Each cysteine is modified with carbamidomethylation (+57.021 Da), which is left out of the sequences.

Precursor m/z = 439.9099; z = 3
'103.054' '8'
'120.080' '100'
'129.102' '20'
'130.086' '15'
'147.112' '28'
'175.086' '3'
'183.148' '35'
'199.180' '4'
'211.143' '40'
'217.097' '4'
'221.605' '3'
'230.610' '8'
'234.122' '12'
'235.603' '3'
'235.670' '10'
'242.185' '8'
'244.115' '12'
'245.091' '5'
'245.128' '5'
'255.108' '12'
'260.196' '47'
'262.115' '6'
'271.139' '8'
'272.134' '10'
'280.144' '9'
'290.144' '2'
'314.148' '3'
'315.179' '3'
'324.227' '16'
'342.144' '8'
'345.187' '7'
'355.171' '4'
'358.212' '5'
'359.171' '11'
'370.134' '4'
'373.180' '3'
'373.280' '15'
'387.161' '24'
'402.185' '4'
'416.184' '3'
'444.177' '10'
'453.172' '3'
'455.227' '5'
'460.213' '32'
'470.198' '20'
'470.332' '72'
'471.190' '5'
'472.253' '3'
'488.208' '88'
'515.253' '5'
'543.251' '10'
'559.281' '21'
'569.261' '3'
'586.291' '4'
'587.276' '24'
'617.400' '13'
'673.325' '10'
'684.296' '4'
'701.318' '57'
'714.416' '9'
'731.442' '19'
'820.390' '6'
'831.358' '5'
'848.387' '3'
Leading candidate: DRDTVNFPILK
Conf.: firm
Other contenders: none
Mods: none
Theoretical neutral mass: 1316.7089 Da
Explained intensity: 86%
Bonds covered: 9 of 10
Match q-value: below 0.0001
Organism: Mytilus edulis
Observed mass: 1316.708 Da
Labelled peaks: y1 +K (147.112); y2 +L (260.196); y3 +I (373.280); y4 +P (470.332); y4 2+ (235.670); y5 +F (617.400); y6 +N (731.442); b2 +DR (272.134); b3 +D (387.161); b4 +T (488.208); b5 +V (587.276); b6 +N (701.318); b7 +F (848.387); y1-H2O (129.102); y1-NH3 (130.086); y2-H2O (242.185); y6-NH3 (714.416); b2-NH3 (255.108); b3-NH3 (370.134); b4-H2O (470.198); b4-H2O 2+ (235.603); b5-H2O (569.261); b6-NH3 (684.296); b7-NH3 (831.358); b7-NH3 2+ (416.184); a4 (460.213); a5 (559.281); a6 (673.325); a7 (820.390); PI-CO internal (183.148); PI internal (211.143); NF-CO internal (234.122); FP internal (245.128); NF internal (262.115); PIL internal (324.227); RDT-H2O internal (355.171); FPI internal (358.212); NFP internal (359.171); RDT internal (373.180); RDTV internal (472.253); imm. F (120.080)

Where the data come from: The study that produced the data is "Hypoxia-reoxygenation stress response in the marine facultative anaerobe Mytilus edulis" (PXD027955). Organism of origin: Mytilus edulis. Sample conditions: material: digestive gland mitochondria; extract: phosphoprotein enrichment; treatment: normoxic control. Digestion: trypsin. The peptides were measured on Q Exactive.